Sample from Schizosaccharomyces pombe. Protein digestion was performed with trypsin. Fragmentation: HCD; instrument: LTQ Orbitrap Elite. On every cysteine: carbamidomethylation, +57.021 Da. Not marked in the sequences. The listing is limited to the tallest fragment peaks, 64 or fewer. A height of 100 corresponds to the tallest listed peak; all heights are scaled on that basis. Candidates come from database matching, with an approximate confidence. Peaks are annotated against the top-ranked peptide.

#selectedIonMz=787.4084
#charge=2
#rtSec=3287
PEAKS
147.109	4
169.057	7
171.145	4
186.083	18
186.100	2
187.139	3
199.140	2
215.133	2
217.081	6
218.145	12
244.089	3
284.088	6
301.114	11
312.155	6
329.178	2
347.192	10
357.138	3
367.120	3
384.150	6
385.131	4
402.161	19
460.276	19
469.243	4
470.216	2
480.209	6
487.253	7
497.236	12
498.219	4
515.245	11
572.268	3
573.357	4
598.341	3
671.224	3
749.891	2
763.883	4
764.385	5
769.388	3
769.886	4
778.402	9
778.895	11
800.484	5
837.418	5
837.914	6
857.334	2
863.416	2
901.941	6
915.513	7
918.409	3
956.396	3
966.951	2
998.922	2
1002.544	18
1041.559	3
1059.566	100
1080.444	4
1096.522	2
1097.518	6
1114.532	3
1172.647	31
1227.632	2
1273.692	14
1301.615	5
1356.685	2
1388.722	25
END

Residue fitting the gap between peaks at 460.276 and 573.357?
The spacing comes out at 113.081. That corresponds to leucine or isoleucine (L/I), residue mass 113.084.

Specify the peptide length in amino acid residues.
15 residues.

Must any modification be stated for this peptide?
Negative.

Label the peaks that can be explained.
347.192 y(3) +EAK
460.276 y(4) +L
573.357 y(5) +I
800.484 y(7) +NL
915.513 y(8) +D
1002.544 y(9) +S
1059.566 y(10) +G
1172.647 y(11) +L
1273.692 y(12) +T
1388.722 y(13) +D
301.114 b(3) +GQD
402.161 b(4) +T
515.245 b(5) +L
572.268 b(6) +G
1114.532 b(11)
1227.632 b(12) +L
329.178 y(3)-H2O
1041.559 y(10)-H2O
749.891 y(14)-H2O^2
284.088 b(3)-NH3
384.150 b(4)-H2O
385.131 b(4)-NH3
497.236 b(5)-H2O
498.219 b(5)-NH3
1096.522 b(11)-H2O
1097.518 b(11)-NH3
487.253 a(5)
778.402 p-H2O^2
778.895 p-NH3^2
217.081 int DT

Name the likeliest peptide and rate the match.
* GQDTLGSDNLILEAK	confident, 99%

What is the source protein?
Nuclear speckle splicing regulatory protein 1 homolog (SPAC29A4.06c, O14009), residues 208 to 222.

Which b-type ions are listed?
b3, b4, b5, b6, b11 and b12.

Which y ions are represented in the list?
y3, y4, y5, y7, y8, y9, y10, y11, y12 and y13.

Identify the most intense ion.
The identity of the m/z 1059.566 peak is y(10): the last 10 residues (GSDNLILEAK), charge 1+.